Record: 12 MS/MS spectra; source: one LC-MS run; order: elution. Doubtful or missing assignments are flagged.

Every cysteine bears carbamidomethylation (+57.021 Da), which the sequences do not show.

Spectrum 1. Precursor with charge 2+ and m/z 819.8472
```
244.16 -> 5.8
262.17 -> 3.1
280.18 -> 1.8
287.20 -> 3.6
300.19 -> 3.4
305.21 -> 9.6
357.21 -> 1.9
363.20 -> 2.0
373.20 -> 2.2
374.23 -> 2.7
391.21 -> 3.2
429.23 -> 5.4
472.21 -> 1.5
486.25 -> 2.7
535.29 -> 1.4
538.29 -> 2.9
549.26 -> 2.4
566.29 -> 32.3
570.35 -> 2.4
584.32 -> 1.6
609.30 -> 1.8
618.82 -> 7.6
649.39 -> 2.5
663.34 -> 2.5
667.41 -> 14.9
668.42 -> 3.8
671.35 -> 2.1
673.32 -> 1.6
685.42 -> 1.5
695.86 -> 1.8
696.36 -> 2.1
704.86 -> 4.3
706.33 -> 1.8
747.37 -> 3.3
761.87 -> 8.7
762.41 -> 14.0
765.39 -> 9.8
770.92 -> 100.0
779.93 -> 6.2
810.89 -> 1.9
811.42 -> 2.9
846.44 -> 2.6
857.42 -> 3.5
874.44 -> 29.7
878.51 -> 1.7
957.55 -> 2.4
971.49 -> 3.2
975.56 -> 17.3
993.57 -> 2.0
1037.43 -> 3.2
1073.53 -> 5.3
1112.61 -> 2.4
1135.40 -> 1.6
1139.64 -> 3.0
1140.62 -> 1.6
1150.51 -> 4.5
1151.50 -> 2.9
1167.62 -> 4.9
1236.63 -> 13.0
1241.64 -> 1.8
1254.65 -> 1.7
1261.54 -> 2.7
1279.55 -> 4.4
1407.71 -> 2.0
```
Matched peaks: 280.18 is y2 +EK(+4.03), 609.30 is y5 +AEE, 1135.40 is y9, 262.17 is b2 +EK(+4.03), 391.21 is b3 +E, 1037.43 is y9-H3PO4, 1150.51 is y10-H3PO4, 1279.55 is y11-H3PO4, 244.16 is b2-H2O, 373.20 is b3-H2O, 1261.54 is b11-H3PO4
ID: EK(+4.03)EIS(+79.97)DDEAEEEK(+4.03)
Confidence in the match: 90%

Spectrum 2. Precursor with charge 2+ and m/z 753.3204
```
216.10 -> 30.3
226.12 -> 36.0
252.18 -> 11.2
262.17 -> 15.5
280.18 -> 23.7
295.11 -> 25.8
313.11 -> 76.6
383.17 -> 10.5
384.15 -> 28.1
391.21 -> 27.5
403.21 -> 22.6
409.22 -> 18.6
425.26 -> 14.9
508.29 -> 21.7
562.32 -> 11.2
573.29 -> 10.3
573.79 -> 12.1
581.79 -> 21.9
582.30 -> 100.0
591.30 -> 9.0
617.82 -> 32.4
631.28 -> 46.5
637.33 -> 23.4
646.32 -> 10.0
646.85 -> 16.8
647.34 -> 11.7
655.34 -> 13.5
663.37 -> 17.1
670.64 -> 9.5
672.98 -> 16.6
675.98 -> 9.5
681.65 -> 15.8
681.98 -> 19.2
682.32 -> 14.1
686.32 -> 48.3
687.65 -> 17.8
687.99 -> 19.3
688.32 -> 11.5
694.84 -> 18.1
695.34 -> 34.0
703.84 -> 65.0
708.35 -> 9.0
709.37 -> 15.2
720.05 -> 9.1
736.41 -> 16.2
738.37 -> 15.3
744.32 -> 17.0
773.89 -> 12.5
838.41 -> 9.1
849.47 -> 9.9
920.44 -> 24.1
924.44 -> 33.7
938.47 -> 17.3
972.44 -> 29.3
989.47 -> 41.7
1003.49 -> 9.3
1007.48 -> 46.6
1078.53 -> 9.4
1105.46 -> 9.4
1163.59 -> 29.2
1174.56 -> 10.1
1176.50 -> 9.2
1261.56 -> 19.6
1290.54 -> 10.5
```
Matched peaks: 280.18 is y2 +EK(+4.03), 409.22 is y3 +E, 508.29 is y4 +V, 637.33 is y5 +E, 736.41 is y6 +V, 938.47 is y8 +SD, 1105.46 is y9 +S(+79.97), 1176.50 is y10 +A, 1290.54 is y11 +N, 216.10 is b2 +QS, 262.17 is y2-H2O, 391.21 is y3-H2O, 920.44 is y8-H2O, 1007.48 is y9-H3PO4, 1078.53 is y10-H3PO4, 313.11 is b3-NH3, 383.17 is b4-H2O, 384.15 is b4-NH3, 744.32 is precursor-H2O 2+
ID: QSNAS(+79.97)SDVEVEEK(+4.03)
Confidence in the match: 65%
Other candidates: QSNASS(+79.97)DVEVEEK(+4.03) [30%]

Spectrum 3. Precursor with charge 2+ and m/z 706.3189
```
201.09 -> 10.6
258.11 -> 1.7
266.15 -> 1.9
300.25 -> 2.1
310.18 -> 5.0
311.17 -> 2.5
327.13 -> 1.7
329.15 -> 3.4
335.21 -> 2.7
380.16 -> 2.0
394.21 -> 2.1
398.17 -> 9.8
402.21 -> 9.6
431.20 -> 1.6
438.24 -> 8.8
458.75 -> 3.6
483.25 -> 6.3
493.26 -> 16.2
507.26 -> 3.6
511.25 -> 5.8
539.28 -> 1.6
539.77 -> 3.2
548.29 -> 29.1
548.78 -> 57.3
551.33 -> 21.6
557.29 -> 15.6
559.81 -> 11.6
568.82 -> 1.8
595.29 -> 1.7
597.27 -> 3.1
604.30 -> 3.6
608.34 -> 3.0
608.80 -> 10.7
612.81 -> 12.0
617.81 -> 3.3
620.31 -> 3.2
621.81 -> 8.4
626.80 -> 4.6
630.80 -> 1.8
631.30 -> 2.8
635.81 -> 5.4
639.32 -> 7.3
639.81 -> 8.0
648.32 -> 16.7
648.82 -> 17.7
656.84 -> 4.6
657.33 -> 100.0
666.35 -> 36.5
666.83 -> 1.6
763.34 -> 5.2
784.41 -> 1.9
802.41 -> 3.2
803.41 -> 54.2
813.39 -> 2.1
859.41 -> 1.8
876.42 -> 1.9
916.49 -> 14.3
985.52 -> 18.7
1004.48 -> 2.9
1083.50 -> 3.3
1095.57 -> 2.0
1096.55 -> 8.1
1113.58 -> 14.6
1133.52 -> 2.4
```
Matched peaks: 310.18 is y2 +ER(+6.02), 438.24 is y3 +Q, 551.33 is y4 +L, 666.35 is y5 +D, 803.41 is y6 +H, 402.21 is y6 2+, 916.49 is y7 +L, 458.75 is y7 2+, 1083.50 is y8 +S(+79.97), 201.09 is b2 +AE, 329.15 is b3 +Q, 985.52 is y8-H3PO4, 493.26 is y8-H3PO4 2+, 1113.58 is y9-H3PO4, 557.29 is y9-H3PO4 2+, 597.27 is y9-H2O 2+, 621.81 is y10-H3PO4 2+, 398.17 is b4-H3PO4, 511.25 is b5-H3PO4, 763.34 is b7-H3PO4, 876.42 is b8-H3PO4, 1004.48 is b9-H3PO4, 1133.52 is b10-H3PO4, 657.33 is precursor-H3PO4 2+, 258.11 is internal-EQ
ID: AEQS(+79.97)LHDLQER(+6.02)
Confidence in the match: 99%

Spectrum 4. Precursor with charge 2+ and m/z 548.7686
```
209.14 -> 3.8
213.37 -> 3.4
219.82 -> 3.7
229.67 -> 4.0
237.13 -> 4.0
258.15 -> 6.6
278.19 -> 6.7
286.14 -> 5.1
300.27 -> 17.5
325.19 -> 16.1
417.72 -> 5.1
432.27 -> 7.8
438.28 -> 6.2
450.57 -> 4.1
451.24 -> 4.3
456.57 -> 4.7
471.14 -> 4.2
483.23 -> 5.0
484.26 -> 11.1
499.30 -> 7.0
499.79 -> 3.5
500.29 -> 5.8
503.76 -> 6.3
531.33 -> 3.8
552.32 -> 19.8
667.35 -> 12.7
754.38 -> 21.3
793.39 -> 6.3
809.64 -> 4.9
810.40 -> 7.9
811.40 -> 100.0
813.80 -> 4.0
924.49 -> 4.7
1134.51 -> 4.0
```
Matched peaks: 325.19 is y3 +GSR(+6.02), 438.28 is y4 +I, 552.32 is y5 +N, 667.35 is y6 +D, 754.38 is y7 +S, 811.40 is y8 +G, 924.49 is y9 +L, 286.14 is b3 +DGL, 793.39 is y8-H2O, 258.15 is a3
ID: DGLGSDNIGSR(+6.02)
Confidence in the match: 99%

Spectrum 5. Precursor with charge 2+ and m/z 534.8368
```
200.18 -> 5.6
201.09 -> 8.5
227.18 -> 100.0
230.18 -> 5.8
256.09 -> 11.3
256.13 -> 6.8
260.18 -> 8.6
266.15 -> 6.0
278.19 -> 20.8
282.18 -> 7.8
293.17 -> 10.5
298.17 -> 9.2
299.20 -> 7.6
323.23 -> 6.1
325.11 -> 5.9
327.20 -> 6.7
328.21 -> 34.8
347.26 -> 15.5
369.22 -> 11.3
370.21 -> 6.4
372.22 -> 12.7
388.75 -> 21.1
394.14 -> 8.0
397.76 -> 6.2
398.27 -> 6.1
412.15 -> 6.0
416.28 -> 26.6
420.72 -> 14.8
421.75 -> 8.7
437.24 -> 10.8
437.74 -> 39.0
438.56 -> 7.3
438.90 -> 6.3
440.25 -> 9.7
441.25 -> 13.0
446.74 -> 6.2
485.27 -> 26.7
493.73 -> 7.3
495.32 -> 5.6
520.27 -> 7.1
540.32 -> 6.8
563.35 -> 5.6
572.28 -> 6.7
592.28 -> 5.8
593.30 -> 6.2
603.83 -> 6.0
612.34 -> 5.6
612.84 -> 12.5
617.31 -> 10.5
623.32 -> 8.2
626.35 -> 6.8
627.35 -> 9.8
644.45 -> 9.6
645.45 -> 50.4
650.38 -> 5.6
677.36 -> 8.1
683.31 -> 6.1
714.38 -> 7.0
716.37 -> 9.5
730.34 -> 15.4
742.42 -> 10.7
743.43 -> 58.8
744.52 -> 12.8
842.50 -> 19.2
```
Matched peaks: 347.26 is y3 +PVK(+4.03), 743.43 is y6 +PK(+4.03)S(+79.97), 372.22 is y6 2+, 842.50 is y7 +V, 421.75 is y7 2+, 227.18 is b2 +IL, 416.28 is y4-H3PO4, 645.45 is y6-H3PO4, 323.23 is y6-H3PO4 2+, 744.52 is y7-H3PO4, 593.30 is internal-PK(+4.03)S(+79.97)PV
ID: ILVPK(+4.03)S(+79.97)PVK(+4.03)
Confidence in the match: 98%

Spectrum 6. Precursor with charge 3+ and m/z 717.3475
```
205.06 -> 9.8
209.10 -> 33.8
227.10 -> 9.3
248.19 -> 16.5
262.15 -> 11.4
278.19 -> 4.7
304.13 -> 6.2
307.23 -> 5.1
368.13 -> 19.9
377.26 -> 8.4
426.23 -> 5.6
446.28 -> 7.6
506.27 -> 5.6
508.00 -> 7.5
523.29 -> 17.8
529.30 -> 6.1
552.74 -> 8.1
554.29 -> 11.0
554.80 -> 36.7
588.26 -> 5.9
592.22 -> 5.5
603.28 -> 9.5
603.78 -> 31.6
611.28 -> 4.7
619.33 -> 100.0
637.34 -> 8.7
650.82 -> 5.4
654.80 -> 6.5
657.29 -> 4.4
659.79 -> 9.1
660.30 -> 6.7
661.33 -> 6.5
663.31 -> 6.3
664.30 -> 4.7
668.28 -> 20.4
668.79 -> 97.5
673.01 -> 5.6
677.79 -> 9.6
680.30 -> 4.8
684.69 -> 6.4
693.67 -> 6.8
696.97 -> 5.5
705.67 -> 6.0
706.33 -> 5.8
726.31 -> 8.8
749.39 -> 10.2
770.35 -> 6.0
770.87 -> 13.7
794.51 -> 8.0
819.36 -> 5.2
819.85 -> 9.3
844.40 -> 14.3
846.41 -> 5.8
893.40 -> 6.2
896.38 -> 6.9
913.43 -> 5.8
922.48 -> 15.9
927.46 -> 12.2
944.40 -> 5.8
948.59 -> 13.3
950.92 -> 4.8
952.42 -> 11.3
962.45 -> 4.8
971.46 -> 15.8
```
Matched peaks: 307.23 is y3 +GVK(+4.03), 794.51 is y8, 948.59 is y10 +PG, 971.46 is y18 2+, 693.67 is y19 3+ +H, 209.10 is b2 +AH, 950.92 is b18 2+, 922.48 is y18-H3PO4 2+, 962.45 is y18-H2O 2+, 552.74 is b10-H3PO4 2+, 684.69 is precursor-H3PO4 3+
ID: AHGCFQDGR(+6.02)S(+79.97)PGPPPPVGVK(+4.03)
Confidence in the match: 65%

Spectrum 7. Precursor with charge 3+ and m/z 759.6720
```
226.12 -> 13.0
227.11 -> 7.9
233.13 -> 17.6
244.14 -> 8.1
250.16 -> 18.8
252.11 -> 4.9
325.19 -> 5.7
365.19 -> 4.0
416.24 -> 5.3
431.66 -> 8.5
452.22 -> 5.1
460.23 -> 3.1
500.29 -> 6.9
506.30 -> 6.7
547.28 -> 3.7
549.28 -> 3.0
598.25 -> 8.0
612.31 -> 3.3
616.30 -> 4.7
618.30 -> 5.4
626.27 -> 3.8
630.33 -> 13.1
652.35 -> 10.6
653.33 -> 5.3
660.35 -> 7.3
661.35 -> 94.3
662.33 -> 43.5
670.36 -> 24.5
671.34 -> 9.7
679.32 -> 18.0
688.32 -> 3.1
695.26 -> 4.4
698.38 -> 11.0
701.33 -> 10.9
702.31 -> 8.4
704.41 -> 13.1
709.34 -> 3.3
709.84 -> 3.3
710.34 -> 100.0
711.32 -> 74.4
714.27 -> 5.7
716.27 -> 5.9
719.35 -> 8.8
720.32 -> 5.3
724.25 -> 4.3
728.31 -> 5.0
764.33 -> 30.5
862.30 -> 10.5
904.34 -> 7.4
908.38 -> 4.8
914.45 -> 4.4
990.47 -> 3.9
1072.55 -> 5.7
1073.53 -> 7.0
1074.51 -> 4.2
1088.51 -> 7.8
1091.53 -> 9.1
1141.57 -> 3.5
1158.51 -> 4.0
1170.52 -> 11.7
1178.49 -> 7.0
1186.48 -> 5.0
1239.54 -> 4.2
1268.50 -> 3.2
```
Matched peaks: 598.25 is y4, 862.30 is y6 +PS(+79.97), 431.66 is y6 2+, 1186.48 is y9 +PQV, 252.11 is b2 +NH, 365.19 is b3 +L, 452.22 is b4 +S, 549.28 is b5 +P, 460.23 is b9 2+, 990.47 is b10 +A, 1091.53 is b11 +T, 764.33 is y6-H3PO4, 1088.51 is y9-H3PO4, 1073.53 is b11-H2O, 1074.51 is b11-NH3
ID: NHLSPQQGGATPQVPS(+79.97)PCCR(+6.02)
Confidence in the match: 80%

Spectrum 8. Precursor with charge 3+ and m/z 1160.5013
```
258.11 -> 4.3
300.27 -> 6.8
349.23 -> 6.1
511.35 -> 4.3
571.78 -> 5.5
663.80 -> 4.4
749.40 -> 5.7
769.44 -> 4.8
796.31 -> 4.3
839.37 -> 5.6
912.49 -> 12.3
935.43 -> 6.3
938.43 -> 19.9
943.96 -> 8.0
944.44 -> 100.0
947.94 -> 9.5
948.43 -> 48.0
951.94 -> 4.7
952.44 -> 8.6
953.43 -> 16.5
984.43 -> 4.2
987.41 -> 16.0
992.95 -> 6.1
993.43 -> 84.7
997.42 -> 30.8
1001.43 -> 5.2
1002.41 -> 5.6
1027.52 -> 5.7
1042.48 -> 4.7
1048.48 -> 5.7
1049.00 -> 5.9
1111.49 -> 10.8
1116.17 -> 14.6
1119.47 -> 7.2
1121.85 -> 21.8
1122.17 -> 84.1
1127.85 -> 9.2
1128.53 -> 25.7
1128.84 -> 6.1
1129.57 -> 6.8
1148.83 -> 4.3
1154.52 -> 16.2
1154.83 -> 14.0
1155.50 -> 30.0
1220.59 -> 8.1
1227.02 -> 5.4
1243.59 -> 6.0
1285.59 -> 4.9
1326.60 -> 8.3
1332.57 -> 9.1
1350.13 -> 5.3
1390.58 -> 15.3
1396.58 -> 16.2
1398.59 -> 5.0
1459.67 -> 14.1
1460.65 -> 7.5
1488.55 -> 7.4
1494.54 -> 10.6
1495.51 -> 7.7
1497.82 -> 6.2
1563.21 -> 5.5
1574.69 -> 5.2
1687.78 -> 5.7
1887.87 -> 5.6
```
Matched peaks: 912.49 is y8, 1027.52 is y9 +D, 1243.59 is y11 +DT, 1459.67 is y13 +SE, 1574.69 is y14 +D, 1687.78 is y15 +I, 1048.48 is y18 2+ +R(+6.02)MD, 1154.52 is y20 2+ +PD, 1220.59 is y21 2+ +K(+4.03), 258.11 is b2 +QE, 839.37 is b13 2+, 1227.02 is b20 2+, 1002.41 is b16-NH3 2+, 1127.85 is precursor-H3PO4 3+, 1154.83 is precursor-NH3 3+
ID: QEVES(+79.97)EEEK(+4.03)PDR(+6.02)MDIDSEDTDSNTSLQTR(+6.02)
Confidence in the match: 90%

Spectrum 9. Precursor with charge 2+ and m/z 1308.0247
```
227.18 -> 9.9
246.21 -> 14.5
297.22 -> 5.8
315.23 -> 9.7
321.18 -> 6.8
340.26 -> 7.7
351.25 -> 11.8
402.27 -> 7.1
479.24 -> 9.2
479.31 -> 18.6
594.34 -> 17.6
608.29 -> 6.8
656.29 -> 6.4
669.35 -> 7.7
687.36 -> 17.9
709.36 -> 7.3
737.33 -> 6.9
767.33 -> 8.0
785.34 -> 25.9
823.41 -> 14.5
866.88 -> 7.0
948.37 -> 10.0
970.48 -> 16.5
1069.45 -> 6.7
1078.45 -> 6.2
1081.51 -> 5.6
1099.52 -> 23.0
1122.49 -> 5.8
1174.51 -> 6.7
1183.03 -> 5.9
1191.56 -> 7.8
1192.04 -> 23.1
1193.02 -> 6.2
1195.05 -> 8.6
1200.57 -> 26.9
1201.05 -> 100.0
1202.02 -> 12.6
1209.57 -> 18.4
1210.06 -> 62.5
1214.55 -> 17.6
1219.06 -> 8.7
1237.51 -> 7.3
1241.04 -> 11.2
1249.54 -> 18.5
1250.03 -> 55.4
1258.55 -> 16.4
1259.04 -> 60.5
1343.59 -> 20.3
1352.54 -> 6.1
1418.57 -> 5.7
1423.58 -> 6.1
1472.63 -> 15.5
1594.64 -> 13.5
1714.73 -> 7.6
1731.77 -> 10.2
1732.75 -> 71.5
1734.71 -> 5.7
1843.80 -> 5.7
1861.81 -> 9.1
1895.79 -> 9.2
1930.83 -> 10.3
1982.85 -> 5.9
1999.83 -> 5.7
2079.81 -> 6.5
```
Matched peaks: 351.25 is y3 +SIK(+4.03), 479.31 is y4 +Q, 594.34 is y5 +D, 709.36 is y6 +D, 823.41 is y7 +N, 970.48 is y8 +F, 1099.52 is y9 +E, 1214.55 is y10 +D, 1343.59 is y11 +E, 1472.63 is y12 +E, 1732.75 is y14 +PY, 866.88 is y14 2+, 246.21 is b2 +K(+4.03)L, 1081.51 is y9-H2O, 1714.73 is y14-H2O, 315.23 is b3-H3PO4, 402.27 is b4-H3PO4, 656.29 is b6-H3PO4, 785.34 is b7-H3PO4, 1418.57 is b12-H3PO4, 1259.04 is precursor-H3PO4 2+
ID: K(+4.03)LS(+79.97)SSS(+79.97)EPYEEDEFNDDQSIK(+4.03)
Confidence in the match: 35%
Other candidates: K(+4.03)LSS(+79.97)SS(+79.97)EPYEEDEFNDDQSIK(+4.03) [25%]; K(+4.03)LS(+79.97)SS(+79.97)SEPYEEDEFNDDQSIK(+4.03) [10%]; K(+4.03)LSSS(+79.97)S(+79.97)EPYEEDEFNDDQSIK(+4.03) [10%]

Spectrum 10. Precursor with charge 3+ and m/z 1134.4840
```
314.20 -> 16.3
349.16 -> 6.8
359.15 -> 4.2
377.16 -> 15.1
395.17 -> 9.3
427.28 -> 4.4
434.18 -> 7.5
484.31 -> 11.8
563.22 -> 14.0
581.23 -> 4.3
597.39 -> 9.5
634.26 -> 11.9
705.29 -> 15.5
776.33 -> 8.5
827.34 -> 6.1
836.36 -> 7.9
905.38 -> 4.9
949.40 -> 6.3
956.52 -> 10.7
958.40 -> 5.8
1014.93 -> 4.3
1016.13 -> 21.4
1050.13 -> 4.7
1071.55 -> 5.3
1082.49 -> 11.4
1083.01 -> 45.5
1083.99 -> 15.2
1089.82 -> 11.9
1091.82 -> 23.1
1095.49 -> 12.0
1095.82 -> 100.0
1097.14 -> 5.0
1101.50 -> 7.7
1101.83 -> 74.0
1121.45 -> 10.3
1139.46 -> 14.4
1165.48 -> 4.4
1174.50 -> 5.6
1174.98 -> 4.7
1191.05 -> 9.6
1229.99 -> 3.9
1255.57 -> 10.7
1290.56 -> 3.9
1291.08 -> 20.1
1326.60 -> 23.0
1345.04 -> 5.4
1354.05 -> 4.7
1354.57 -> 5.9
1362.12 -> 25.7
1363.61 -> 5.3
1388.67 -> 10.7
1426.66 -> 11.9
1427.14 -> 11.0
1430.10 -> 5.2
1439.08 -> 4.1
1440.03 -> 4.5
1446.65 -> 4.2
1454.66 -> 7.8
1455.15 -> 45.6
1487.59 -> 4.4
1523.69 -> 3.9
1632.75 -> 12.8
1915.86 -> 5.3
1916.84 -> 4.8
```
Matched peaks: 314.20 is y2 +YK(+4.03), 427.28 is y3 +L, 484.31 is y4 +G, 597.39 is y5 +L, 956.52 is y8 +ETE, 1071.55 is y9 +D, 1388.67 is y11 +MW, 1632.75 is y13 +ED, 1915.86 is y16 +PAD, 1083.01 is y18 2+ +SR(+6.02), 1191.05 is y20 2+ +TD, 1255.57 is y21 2+ +E, 1291.08 is y22 2+ +A, 1326.60 is y23 2+ +A, 1362.12 is y24 2+ +A, 1455.15 is y26 2+ +GE, 1523.69 is y27 2+ +H, 1016.13 is y27 3+, 1446.65 is y26-NH3 2+, 395.17 is b4-H3PO4, 581.23 is b6-H3PO4, 1139.46 is b12-H3PO4, 836.36 is b17-H3PO4 2+, 958.40 is b19-H3PO4 2+, 1354.05 is b25-H3PO4 2+, 1439.08 is b27-H3PO4 2+, 1101.83 is precursor-H3PO4 3+
ID: S(+79.97)STHGEAAAETDSR(+6.02)PADEDMWDETELGLYK(+4.03)
Confidence in the match: 55%
Other candidates: SS(+79.97)THGEAAAETDSR(+6.02)PADEDMWDETELGLYK(+4.03) [35%]; SST(+79.97)HGEAAAETDSR(+6.02)PADEDMWDETELGLYK(+4.03) [5%]

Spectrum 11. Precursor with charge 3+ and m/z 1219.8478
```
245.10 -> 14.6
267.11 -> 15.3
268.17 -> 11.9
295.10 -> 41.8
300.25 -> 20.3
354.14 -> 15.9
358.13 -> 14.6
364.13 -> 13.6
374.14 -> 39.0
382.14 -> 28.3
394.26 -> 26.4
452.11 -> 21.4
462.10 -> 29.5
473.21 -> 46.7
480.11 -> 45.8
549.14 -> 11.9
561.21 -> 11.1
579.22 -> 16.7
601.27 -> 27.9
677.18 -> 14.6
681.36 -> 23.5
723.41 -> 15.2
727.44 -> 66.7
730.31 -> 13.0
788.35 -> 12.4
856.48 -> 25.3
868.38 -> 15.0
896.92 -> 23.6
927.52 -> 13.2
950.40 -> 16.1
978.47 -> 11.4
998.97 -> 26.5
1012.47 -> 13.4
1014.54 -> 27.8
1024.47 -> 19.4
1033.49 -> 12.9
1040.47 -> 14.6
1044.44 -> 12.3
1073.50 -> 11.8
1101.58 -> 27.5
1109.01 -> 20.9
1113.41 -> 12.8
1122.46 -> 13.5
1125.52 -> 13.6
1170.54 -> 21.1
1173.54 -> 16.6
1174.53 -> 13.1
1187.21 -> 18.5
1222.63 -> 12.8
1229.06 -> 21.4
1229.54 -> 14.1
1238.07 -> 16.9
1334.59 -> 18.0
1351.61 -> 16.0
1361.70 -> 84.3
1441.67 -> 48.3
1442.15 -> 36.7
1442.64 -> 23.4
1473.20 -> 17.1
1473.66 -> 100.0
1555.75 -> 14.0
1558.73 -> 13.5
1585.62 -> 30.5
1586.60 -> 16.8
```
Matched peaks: 394.26 is y4, 727.44 is y7 +PHV, 856.48 is y8 +E, 927.52 is y9 +A, 1014.54 is y10 +S, 1101.58 is y11 +S, 1361.70 is y13 +PY, 681.36 is y13 2+, 896.92 is y18 2+, 998.97 is y20 2+ +GF, 1109.01 is y22 2+ +GY, 1173.54 is y23 2+ +E, 1351.61 is y26 2+ +EVQ, 1473.66 is y28 2+ +PM(+15.99), 1229.06 is y24-NH3 2+, 480.11 is b5-NH3, 374.14 is internal-PM(+15.99)E, 473.21 is internal-PM(+15.99)EV, 601.27 is internal-PM(+15.99)EVQ, 730.31 is internal-PM(+15.99)EVQE
ID: QGS(+79.97)GSSQPM(+15.99)EVQEGYGFGSGDDPYSSAEPHVSGVK(+4.03)
Confidence in the match: 60%
Other candidates: QGSGS(+79.97)SQPM(+15.99)EVQEGYGFGSGDDPYSSAEPHVSGVK(+4.03) [25%]; QGSGSS(+79.97)QPM(+15.99)EVQEGYGFGSGDDPYSSAEPHVSGVK(+4.03) [5%]

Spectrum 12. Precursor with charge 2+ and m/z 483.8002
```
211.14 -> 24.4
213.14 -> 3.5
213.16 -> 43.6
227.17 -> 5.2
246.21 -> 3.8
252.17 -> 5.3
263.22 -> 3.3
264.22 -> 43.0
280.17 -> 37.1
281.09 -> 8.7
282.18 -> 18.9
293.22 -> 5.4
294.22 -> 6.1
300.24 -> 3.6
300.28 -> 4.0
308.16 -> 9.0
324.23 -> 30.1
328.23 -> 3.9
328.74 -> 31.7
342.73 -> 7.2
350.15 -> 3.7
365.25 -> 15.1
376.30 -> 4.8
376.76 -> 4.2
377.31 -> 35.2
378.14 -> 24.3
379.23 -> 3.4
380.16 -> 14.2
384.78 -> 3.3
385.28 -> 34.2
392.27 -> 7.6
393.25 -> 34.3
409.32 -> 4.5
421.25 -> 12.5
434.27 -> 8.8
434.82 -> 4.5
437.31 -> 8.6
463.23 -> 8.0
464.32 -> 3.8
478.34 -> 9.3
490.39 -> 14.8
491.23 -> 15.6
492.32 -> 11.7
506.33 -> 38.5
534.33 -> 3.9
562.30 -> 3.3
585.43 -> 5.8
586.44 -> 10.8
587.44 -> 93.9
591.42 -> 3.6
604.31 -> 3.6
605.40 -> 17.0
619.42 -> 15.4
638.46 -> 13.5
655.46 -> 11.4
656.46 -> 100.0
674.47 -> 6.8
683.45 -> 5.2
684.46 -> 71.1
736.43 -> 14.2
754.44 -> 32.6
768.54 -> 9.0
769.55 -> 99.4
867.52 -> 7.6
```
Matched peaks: 264.22 is y2 +IK(+4.03), 377.31 is y3 +I, 490.39 is y4 +L, 587.44 is y5 +P, 294.22 is y5 2+, 754.44 is y6 +S(+79.97), 867.52 is y7 +L, 434.27 is y7 2+, 213.16 is b2 +VL, 380.16 is b3 +S(+79.97), 246.21 is y2-H2O, 656.46 is y6-H3PO4, 736.43 is y6-H2O, 328.74 is y6-H3PO4 2+, 769.55 is y7-H3PO4, 385.28 is y7-H3PO4 2+, 282.18 is b3-H3PO4, 379.23 is b4-H3PO4, 492.32 is b5-H3PO4, 605.40 is b6-H3PO4, 211.14 is internal-PL, 227.17 is internal-LI, 281.09 is internal-LS(+79.97), 324.23 is internal-PLI, 378.14 is internal-LS(+79.97)P, 437.31 is internal-PLII, 491.23 is internal-LS(+79.97)PL
ID: VLS(+79.97)PLIIK(+4.03)
Confidence in the match: 99%

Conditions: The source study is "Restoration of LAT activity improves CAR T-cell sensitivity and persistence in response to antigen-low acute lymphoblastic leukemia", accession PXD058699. The sample was taken from Homo sapiens. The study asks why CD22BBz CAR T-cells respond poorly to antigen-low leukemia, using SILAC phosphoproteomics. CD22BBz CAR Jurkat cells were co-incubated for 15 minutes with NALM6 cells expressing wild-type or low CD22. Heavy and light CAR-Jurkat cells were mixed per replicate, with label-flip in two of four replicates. Experimental condition: strain: Jurkat (CD22BBz CAR clone) co-incubated with NALM6; material: cells; time: 15 min co-incubation; extract: phosphopeptides (TiO2 and Fe-NTA enrichment); fraction: high pH fraction 5. Proteins were digested with trypsin. The spectra come from Q Exactive HF-X, and fragmentation was by HCD.